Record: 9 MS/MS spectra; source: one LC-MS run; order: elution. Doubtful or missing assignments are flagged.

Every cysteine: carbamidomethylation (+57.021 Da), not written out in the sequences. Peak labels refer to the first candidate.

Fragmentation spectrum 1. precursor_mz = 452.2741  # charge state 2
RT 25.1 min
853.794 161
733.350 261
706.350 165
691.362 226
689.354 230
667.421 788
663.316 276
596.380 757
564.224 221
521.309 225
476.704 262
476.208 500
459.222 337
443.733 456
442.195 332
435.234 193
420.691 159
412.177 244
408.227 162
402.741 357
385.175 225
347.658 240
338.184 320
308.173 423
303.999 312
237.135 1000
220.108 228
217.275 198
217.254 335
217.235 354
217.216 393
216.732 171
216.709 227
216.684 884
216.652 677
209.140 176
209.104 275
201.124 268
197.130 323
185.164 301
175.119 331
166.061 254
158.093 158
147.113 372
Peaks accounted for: 147.113 is y1 +K, 596.380 is y6, 667.421 is y7 +A, 402.741 is y8^2 +H, 237.135 is b2 +VH, 308.173 is b3 +A, 209.140 is a2
Putative peptide: VHAPPAALK [favoured, 75%]
Measured neutral mass: 902.534 Da

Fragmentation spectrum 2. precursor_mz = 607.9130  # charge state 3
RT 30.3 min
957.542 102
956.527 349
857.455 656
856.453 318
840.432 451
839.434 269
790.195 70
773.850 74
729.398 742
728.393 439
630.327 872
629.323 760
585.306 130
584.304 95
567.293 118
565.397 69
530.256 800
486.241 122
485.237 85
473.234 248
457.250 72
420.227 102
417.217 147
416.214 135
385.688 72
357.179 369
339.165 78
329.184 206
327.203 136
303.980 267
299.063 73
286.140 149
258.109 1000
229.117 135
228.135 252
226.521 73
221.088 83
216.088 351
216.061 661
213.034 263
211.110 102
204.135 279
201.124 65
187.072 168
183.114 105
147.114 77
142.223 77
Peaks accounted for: nothing assigned
Putative peptide: unknown
Measured neutral mass: 1820.717 Da
Several fragments fit a peptide of similar m/z: AGEVQVVGGPDGK (2+), giving 147.114 is y1, 204.135 is y2, 258.109 is b3, 357.179 is b4, 416.214 is y4, 473.234 is y5, 485.237 is b5, 530.256 is y6, 584.304 is b6, 629.323 is y7, 728.393 is y8, 856.453 is y9

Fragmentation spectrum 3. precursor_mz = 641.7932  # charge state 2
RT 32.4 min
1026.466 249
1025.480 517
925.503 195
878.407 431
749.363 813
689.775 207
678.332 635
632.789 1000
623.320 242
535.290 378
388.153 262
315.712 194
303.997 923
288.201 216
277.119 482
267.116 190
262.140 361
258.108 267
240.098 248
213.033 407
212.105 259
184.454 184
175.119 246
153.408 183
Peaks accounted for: 262.140 is y2 +DK, 678.332 is y6, 749.363 is y7 +A, 878.407 is y8 +E, 1025.480 is y9 +F, 258.108 is b2 +QE, 240.098 is b2-H2O, 388.153 is b3-NH3, 632.789 is p-H2O^2, 277.119 is internal-EF
Putative peptide: QEFEATSVEDK [probable, 95%]
Calculated monoisotopic mass: 1281.5725 Da
Mass error: -0.5 ppm
Matched intensity: 55%
Species: Danio rerio
Measured neutral mass: 1281.572 Da

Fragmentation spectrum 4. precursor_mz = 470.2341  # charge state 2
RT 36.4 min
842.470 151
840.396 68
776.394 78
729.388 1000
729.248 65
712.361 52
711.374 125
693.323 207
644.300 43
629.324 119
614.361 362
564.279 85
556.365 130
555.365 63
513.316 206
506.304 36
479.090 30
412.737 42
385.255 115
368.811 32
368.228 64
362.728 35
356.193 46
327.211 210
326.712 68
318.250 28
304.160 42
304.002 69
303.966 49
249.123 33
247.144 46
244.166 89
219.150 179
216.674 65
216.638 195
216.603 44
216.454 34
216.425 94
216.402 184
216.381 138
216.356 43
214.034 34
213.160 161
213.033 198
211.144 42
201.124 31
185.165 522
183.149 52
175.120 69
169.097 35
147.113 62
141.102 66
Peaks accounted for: 175.120 is y1 +R, 564.279 is y4 +EM[Oxidation]L, 693.323 is y5 +E, 840.396 is y6 +F, 247.144 is b2 +VF, 629.324 is y5-CH4SO, 776.394 is y6-CH4SO, 219.150 is a2
Putative peptide: VFEEM[Oxidation]LR [favoured, 65%]
Measured neutral mass: 938.454 Da

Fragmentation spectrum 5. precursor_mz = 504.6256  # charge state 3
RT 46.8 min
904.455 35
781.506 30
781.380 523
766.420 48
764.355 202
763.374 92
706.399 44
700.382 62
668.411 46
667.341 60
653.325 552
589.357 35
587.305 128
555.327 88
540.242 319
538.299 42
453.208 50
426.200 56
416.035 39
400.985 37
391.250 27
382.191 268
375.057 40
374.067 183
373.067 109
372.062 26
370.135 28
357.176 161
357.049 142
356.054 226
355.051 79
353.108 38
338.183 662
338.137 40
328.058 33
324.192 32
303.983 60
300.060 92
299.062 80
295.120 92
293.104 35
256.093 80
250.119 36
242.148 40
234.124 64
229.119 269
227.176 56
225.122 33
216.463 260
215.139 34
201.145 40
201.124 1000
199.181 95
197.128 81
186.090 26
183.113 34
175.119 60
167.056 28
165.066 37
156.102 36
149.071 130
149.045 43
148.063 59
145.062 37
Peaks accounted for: nothing assigned
Putative peptide: unassigned
Measured neutral mass: 1510.855 Da

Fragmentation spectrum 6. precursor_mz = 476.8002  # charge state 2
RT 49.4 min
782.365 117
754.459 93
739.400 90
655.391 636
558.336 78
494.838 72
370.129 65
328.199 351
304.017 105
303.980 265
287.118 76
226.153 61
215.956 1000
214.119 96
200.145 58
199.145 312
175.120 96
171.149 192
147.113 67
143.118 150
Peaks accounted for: 175.120 is y1 +R, 558.336 is y6, 655.391 is y7 +P, 328.199 is y7^2, 754.459 is y8 +V, 199.145 is b2 +VV, 171.149 is a2
Putative peptide: VVVPGVVGAR [probable, 85%]
Calculated monoisotopic mass: 951.5866 Da
Mass error: -0.7 ppm
Matched intensity: 44%
Species: Danio rerio
Measured neutral mass: 951.586 Da

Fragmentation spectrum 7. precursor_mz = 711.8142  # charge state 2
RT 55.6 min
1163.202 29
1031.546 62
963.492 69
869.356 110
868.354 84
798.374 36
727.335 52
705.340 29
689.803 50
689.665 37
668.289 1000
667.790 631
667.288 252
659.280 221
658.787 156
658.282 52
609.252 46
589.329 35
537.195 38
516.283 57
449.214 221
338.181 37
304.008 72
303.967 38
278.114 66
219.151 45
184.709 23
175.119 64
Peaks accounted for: nothing assigned
Putative peptide: no peptide assigned
Measured neutral mass: 1421.614 Da

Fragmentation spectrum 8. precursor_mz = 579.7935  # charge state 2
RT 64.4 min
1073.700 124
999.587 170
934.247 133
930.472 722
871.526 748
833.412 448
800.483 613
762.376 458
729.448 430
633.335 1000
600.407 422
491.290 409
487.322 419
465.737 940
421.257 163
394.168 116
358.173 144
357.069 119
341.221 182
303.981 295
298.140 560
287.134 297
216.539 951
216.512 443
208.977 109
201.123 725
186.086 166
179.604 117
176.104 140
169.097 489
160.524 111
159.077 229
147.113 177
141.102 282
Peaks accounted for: 421.257 is y3 +VFR, 633.335 is y5 +PD, 762.376 is y6 +E, 833.412 is y7 +A, 930.472 is y8 +P, 465.737 is y8^2, 201.123 is a2, 298.140 is internal-PAE
Putative peptide: DIPAEPDVFR [probable, 95%]
Calculated monoisotopic mass: 1157.5717 Da
Mass error: +0.7 ppm
Matched intensity: 39%
Species: Danio rerio
Measured neutral mass: 1157.572 Da
Probable second peptide in the scan: TGQAAELGGLLK (2+), giving 147.113 is y1, 159.077 is b2, 287.134 is b3, 358.173 is b4, 487.322 is y5, 600.407 is y6, 729.448 is y7, 800.483 is y8, 871.526 is y9, 999.587 is y10

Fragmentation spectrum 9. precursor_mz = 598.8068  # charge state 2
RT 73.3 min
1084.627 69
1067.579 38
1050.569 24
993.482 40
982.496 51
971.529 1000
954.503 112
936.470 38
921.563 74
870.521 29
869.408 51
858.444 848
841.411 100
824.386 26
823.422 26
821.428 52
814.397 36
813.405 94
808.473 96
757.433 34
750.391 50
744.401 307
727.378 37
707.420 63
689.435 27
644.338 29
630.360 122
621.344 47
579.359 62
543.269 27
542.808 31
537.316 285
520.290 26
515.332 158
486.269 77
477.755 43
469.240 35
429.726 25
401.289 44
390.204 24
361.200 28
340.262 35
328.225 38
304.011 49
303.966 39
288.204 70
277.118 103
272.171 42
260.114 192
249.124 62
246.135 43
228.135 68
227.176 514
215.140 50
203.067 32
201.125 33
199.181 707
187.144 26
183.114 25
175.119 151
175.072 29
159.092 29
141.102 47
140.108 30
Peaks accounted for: nothing assigned
Putative peptide: no reliable match
Measured neutral mass: 1195.599 Da

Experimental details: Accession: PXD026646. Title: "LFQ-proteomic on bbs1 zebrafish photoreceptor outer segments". Taxon: Danio rerio. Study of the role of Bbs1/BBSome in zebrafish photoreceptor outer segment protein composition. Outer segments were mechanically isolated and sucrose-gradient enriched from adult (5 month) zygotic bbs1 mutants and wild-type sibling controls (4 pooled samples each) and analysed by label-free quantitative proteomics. The sample: material: photoreceptor outer segments (retina); genotype: bbs1 knockout; time: adult, 5 months; extract: sucrose gradient enriched outer segments. Protease used: trypsin. The fragmentation method was HCD, and the measurements were made on Q Exactive HF.